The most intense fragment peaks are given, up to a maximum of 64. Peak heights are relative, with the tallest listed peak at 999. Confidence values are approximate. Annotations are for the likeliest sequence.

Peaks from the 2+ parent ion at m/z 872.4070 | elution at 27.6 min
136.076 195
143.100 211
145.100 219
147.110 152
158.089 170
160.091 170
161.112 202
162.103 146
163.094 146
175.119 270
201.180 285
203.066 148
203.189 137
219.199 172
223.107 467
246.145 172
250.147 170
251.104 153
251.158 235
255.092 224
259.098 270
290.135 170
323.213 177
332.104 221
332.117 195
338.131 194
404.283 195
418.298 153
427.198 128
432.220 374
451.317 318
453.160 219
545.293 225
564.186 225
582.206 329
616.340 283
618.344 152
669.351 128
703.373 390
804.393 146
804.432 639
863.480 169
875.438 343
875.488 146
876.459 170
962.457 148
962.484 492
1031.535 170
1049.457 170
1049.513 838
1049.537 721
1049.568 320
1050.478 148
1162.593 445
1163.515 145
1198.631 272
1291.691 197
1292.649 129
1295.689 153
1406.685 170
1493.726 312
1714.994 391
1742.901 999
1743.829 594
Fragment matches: 136.076 immonium Y | 158.089 y1-NH3 | 175.119 y1 | 223.107 a2 | 251.104 b2 | 338.131 b3 | 432.220 y4 | 453.160 b4 | 545.293 y5 | 564.186 b5-H2O | 582.206 b5 | 616.340 y6 | 703.373 y7 | 804.432 y8 | 962.484 y10 | 1049.513 y11 | 1162.593 y12 | 1406.685 y14 | 1493.726 y15
Best match: SYSDEISSATSAIAADR
Estimated confidence: confident
Molecular formula: C71H114N20O31
Theoretical neutral mass: 1742.7959 Da
Share of listed intensity explained: 38%
Backbone bonds with an ion: 12 of 16

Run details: Sample species: Arachis hypogaea. Recorded for this sample: run type: fraction series; material: shell; extract: high-pH reversed-phase peptide fraction; itraq channels: mixed treatment conditions. Cleaved with trypsin. Instrument for these spectra: TripleTOF 5600.